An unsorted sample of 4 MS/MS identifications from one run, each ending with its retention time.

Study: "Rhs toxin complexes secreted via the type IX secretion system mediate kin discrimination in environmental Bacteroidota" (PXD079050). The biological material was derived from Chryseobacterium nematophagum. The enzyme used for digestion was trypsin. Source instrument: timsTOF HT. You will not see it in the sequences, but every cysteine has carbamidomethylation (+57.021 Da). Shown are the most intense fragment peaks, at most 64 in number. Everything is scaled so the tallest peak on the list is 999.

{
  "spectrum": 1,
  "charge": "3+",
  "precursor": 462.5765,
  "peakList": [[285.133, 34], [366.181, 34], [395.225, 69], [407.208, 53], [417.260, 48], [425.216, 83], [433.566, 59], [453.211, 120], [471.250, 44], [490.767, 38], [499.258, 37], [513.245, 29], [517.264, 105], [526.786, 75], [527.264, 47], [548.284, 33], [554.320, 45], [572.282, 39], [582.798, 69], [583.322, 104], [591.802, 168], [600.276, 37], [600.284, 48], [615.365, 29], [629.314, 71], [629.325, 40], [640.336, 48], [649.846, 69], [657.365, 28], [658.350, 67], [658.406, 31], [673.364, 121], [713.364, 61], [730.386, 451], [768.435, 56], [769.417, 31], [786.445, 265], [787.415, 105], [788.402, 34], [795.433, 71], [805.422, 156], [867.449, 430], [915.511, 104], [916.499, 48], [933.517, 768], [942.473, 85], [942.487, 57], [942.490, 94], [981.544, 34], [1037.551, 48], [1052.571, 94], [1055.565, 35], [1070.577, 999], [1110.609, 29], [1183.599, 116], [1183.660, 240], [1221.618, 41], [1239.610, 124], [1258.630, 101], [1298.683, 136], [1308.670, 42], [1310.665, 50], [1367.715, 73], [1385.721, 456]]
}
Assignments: 517.264 y5, 673.364 y6 +R, 786.445 y7 +I, 933.517 y8 +F, 1070.577 y9 +H, 1183.660 y10 +L, 395.225 y10^3, 1298.683 y11 +D, 649.846 y11^2, 433.566 y11^3, 453.211 b4, 600.276 b5 +F, 713.364 b6 +I, 591.802 b10^2, 1239.610 b11 +G, 499.258 y5-H2O, 768.435 y7-H2O, 769.417 y7-NH3, 915.511 y8-H2O, 916.499 y8-NH3, 1052.571 y9-H2O, 526.786 y9-H2O^2, 583.322 y10-H2O^2, 582.798 b10-H2O^2, 1221.618 b11-H2O, 425.216 a4, 572.282 a5, 1385.721 precursor, 285.133 internal HF, 366.181 internal DLH, 417.260 internal FIR, 513.245 internal DLHF, 554.320 internal HFIR
Sequence: SDLHFIRPTDGK, secure, 99%
RT: 26.7 min

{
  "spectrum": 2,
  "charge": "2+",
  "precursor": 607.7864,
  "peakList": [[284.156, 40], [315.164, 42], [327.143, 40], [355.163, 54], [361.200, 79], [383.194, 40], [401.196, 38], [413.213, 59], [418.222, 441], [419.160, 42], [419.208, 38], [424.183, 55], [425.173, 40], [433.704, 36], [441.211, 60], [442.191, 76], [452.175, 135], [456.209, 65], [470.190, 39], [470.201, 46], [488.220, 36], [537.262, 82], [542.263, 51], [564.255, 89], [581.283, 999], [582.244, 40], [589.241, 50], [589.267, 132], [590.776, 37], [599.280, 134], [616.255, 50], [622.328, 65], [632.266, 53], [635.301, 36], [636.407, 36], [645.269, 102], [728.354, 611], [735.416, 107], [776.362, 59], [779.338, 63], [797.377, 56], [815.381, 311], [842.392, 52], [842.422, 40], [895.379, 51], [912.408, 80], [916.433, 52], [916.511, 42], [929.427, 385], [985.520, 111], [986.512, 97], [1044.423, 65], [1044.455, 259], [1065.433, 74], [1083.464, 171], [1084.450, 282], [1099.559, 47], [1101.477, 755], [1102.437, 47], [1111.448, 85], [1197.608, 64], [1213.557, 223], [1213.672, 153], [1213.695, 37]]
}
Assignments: 361.200 y2 +WR, 418.222 y3 +G, 581.283 y4 +Y, 728.354 y5 +F, 815.381 y6 +S, 929.427 y7 +N, 1044.455 y8 +D, 1101.477 y9 +G, 401.196 y3-NH3, 564.255 y4-NH3, 797.377 y6-H2O, 912.408 y7-NH3, 456.209 y7-H2O^2, 1083.464 y9-H2O, 1084.450 y9-NH3, 470.190 b5-NH3, 779.338 b7-H2O
Sequence: LGDNSFYGWR, secure, 99%
RT: 38.0 min

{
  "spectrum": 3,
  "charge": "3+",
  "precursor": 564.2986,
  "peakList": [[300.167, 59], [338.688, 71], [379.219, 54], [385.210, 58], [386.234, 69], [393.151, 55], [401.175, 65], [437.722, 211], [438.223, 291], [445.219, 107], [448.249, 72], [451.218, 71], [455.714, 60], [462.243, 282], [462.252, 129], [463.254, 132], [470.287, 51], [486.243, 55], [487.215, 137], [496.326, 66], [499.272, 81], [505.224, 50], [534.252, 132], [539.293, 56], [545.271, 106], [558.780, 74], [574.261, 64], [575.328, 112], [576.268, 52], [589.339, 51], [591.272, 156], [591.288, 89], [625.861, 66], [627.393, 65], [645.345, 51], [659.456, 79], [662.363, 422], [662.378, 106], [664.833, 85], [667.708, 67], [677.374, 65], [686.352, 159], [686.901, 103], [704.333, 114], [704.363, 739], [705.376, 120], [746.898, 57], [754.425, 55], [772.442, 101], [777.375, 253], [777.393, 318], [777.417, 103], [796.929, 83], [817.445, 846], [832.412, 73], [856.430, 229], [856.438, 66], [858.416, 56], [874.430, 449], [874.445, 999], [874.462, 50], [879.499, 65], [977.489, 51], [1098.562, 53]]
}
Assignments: 462.243 y3 +TWR, 575.328 y4 +I, 662.363 y5 +S, 777.393 y6 +D, 874.445 y7 +P, 437.722 y7^2, 591.272 b5, 704.363 b6 +L, 817.445 b7 +L, 558.780 b10^2 +PDS, 445.219 y3-NH3, 645.345 y5-NH3, 856.430 y7-H2O, 574.261 b5-NH3, 686.352 b6-H2O, 1098.562 b10-H2O, 505.224 internal FEDL
Sequence: KAFEDLLPDSITWR, secure, 99%
RT: 48.8 min

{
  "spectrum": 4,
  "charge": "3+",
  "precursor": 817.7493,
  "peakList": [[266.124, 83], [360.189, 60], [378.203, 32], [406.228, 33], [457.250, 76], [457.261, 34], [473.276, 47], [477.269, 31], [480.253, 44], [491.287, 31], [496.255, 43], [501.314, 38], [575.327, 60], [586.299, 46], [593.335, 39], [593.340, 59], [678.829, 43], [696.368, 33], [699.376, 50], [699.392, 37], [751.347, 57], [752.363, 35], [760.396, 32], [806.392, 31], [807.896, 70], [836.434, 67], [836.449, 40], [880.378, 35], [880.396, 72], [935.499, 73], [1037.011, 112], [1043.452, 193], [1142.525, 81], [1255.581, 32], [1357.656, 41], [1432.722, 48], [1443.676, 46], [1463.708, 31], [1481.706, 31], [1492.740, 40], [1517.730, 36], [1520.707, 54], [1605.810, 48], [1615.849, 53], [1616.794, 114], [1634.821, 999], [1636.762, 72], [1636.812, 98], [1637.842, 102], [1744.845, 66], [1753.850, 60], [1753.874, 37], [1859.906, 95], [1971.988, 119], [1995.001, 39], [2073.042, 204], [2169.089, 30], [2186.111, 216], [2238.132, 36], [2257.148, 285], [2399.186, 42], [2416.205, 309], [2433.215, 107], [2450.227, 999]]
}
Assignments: 457.250 y4, 586.299 y5 +E, 699.376 y6 +L, 836.434 y7 +H, 935.499 y8 +V, 678.829 y11^2 +YEE, 1443.676 y12 +S, 1744.845 y15 +STL, 1971.988 y17 +IN, 2073.042 y18 +T, 1037.011 y18^2, 2186.111 y19 +I, 2257.148 y20 +A, 266.124 b3 +GHA, 480.253 b5 +IT, 593.340 b6 +I, 1995.001 b18, 2169.089 y19-NH3, 575.327 b6-H2O, 496.255 b10-NH3^2
Sequence: GHAITINSTLSYEEVHLEGPQR, secure, 99%
Probable second peptide in the scan: LYTLVYESEESATK, 2+, precursor 816.90. Ions: 378.203 b3, 406.228 y4, 491.287 b4, 751.347 y7, 1043.452 y9, 1142.525 y10
RT: 38.6 min